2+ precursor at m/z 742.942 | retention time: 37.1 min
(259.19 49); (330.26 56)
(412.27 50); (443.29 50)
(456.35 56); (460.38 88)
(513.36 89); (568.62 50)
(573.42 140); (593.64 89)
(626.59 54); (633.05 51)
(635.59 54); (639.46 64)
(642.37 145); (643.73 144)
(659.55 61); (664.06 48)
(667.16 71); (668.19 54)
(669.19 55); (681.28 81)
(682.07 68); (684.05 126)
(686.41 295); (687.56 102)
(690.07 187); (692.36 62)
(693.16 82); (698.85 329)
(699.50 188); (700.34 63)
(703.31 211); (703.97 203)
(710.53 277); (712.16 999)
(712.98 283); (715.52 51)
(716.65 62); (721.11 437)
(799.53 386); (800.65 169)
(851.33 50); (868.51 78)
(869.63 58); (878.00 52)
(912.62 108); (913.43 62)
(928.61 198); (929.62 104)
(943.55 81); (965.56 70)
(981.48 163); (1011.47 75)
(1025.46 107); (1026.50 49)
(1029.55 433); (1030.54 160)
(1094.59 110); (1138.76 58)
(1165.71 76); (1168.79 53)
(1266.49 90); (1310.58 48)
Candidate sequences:
1) TPTRTEIIILATR - 99%
Chemical formula: C65H117N19O20
Monoisotopic mass: 1483.8722 Da
Matched intensity: 34%
Backbone bonds with an ion: 8 of 12
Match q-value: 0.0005
Protein match: Small ribosomal subunit protein uS3 (RPS3, P23396)
Precursor neutral mass: 1483.869 Da
Fragment assignments: 259.19 -> y2-NH3 | 330.26 -> y3-NH3 | 443.29 -> y4-NH3 | 456.35 -> b4 | 460.38 -> y4 | 513.36 -> b9^2+ | 573.42 -> y5 | 593.64 -> y10^2+ | 686.41 -> b6 or y6 | 692.36 -> y12^2+ | 799.53 -> y7 | 800.65 -> y7 isotope | 912.62 -> b8 | 913.43 -> b8 isotope | 928.61 -> y8 | 929.62 -> y8 isotope | 1025.46 -> b9 | 1026.50 -> b9 isotope | 1029.55 -> y9 | 1030.54 -> y9 isotope | 1138.76 -> b10 | 1168.79 -> y10-NH3

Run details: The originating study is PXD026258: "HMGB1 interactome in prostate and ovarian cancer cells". Taxon: Homo sapiens. Sample conditions: material: cancer cells. Proteins were subjected to digestion with trypsin. Tandem mass spectra were obtained on LTQ Orbitrap Velos by means of CID fragmentation. Low-resolution MS/MS; allow 0.5 m/z on fragment masses.